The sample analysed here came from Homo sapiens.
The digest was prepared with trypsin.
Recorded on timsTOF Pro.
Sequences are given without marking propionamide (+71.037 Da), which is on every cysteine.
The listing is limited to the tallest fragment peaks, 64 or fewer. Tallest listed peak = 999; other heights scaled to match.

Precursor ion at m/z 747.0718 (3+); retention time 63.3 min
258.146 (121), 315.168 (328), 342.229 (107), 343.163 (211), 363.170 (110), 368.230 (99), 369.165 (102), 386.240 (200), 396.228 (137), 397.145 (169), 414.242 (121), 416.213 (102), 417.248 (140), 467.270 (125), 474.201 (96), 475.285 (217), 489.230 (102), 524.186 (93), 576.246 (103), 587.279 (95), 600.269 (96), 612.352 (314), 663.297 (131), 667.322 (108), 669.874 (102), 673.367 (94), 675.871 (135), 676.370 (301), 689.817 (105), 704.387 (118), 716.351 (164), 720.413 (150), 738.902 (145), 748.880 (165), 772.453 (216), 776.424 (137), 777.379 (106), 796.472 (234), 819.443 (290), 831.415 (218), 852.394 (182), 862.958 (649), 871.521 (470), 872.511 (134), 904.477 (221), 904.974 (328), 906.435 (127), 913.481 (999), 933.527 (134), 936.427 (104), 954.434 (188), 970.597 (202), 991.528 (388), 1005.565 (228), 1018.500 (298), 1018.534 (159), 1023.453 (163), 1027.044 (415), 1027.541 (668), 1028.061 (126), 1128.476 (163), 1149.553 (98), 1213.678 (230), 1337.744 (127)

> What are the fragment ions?
  475.285 y4+
  612.352 y5+ +H
  796.472 y7+ +AI
  933.527 y8+ +H
  467.270 y8++
  1337.744 y12+
  819.443 y15++ +SNV
  862.958 y16++ +S
  913.481 y17++ +T
  991.528 y19++ +GV
  1027.044 y20++ +A
  258.146 b3+ +SVA
  315.168 b4+ +G
  414.242 b5+ +V
  904.477 y17-H2O++
  904.974 y17-NH3++
  1018.534 y20-NH3++
  396.228 b5-H2O+
  748.880 b16-H2O++
  386.240 a5+
  1027.541 y20++ isotope

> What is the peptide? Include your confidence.
SVAGVTSSNVGYLAHAIHQVTK
Est. probability: 0.99

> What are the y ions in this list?
y4, y5, y7, y8, y12, y15, y16, y17, y19 and y20.

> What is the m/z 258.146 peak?
m/z 258.146 is b3+: the first 3 residues (SVA), charge 1+.

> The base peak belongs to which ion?
The ion observed at m/z 913.481 is y17++. It represents the last 17 residues (TSSNVGYLAHAIHQVTK), charge 2+.

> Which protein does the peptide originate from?
Aspartate aminotransferase, mitochondrial (GOT2, P00505), residues 409 to 430.